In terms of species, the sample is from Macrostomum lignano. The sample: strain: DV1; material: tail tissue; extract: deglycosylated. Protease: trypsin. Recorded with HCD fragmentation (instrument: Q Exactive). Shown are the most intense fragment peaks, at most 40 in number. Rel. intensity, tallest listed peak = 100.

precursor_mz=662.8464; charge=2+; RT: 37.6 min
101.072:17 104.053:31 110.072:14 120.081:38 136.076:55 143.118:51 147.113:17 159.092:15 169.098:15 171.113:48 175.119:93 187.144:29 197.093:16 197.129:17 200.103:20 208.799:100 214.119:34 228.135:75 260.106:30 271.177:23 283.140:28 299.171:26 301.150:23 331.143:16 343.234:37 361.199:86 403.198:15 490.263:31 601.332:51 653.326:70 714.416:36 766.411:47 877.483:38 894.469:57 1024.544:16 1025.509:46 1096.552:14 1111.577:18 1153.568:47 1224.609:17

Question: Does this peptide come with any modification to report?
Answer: Negative.

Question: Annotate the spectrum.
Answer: imm. Y at 136.076 | y6 at 601.332 | y8 at 877.483 | imm. F at 120.081 | y3 at 343.234 | y7 at 714.416 | b2 at 214.119 | b3-H2O at 283.140 | b3 at 301.150 | y10 at 1111.577 | y1 at 147.113 | b2-NH3 at 197.093 | y9 at 1024.544

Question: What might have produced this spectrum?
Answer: VNSFYIGSNPVK
Conf.: probable, 95%
Runners-up: none
Probably mixed in: VAGAMQLYSVER (2+, m/z 662.34): b2 at 171.113 | y1 at 175.119 | b3 at 228.135 | b4 at 299.171 | y4 at 490.263 | y5 at 653.326 | y6 at 766.411 | y7 at 894.469 | y8 at 1025.509 | y9 at 1096.552 | y10 at 1153.568 | y11 at 1224.609